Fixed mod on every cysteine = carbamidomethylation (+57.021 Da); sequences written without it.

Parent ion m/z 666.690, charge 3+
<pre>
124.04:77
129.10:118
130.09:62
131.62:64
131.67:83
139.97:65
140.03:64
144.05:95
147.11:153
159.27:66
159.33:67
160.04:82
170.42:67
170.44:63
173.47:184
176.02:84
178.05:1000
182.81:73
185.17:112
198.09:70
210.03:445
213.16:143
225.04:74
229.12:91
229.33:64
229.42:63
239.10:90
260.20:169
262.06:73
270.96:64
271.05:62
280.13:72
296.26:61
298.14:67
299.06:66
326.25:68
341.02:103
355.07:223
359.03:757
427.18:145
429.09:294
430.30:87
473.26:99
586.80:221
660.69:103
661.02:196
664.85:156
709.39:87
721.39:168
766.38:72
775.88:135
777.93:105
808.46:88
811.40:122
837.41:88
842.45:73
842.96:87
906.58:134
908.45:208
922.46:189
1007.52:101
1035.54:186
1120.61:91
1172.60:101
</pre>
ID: QSVEIIGVHIDDFDAVIK
Probability: 99%
Modified residues: none
Share of listed intensity explained: 34%
Bond coverage: 10 of 17
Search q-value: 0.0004
Protein match: Dissimilatory sulfite reductase (Desulfoviridin), alpha and beta subunits (asrC, Q1Q5M8)
Residues: 67-84
Observed mass: 1997.048 Da
Order not shown by the fragments: Q1-V3, G7-V8, D11-D14, A15-V16
Annotated peaks: y1 (147.11), y2 (260.20), y4 (430.30), y8 (922.46), y9 (1035.54), y10 (1172.60), y10++ (586.80), y12++ (664.85), y13++ (721.39), y14++ (777.93), y15++ (842.45), y1-H2O (129.10), y1-NH3 (130.09), b2-H2O (198.09), b3-NH3 (298.14), b4-NH3 (427.18), b7-H2O (709.39), b8-H2O (808.46), b9-H2O++ (473.26), b14-H2O++ (775.88), b15-H2O++ (811.40), precursor-H2O+++ (660.69), precursor-NH3+++ (661.02), y15++ iso1 (842.96)

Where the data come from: organism=Candidatus Kuenenia stuttgartensis. Sample conditions: run type: fraction series; strain: CSTR1; material: cell extract; extract: size exclusion fraction F18 (0.5 mL); fraction: F18. Proteolytic enzyme: trypsin. Instrument: Orbitrap Fusion, HCD.